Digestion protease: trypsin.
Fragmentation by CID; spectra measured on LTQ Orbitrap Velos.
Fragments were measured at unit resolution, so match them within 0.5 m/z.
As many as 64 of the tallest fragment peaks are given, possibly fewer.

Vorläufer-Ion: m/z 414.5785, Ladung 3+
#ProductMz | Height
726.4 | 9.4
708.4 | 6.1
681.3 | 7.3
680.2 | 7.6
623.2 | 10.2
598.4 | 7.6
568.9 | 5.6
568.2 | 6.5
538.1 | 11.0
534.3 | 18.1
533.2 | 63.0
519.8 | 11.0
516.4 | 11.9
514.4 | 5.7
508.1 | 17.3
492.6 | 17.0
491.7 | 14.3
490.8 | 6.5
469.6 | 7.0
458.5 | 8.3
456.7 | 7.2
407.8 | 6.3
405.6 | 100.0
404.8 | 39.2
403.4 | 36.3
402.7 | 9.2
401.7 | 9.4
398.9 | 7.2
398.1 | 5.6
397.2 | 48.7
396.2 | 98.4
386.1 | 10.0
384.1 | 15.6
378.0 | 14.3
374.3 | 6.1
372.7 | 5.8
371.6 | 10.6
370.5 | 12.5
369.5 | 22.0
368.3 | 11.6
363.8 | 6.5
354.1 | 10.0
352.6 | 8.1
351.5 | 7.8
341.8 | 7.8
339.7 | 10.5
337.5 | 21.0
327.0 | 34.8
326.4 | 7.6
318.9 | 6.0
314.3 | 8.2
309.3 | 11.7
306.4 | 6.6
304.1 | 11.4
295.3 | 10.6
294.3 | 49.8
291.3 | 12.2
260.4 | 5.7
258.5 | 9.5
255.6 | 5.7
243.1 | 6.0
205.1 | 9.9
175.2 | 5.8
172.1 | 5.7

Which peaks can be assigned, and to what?
175.2,y(1)
304.1,y(2)
403.4,y(3)
516.4,y(4)
458.5,y(9)++
508.1,y(10)++
327.0,b(4)
384.1,b(5)
243.1,b(6)++
726.4,b(9)
363.8,b(9)++
386.1,y(3)-NH3
708.4,b(9)-H2O

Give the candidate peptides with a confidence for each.
1) GAVVGTGALIVER - 99%

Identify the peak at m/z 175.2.
m/z: 175.2 | Ion: y(1) | Description: the last residue (R), charge 1+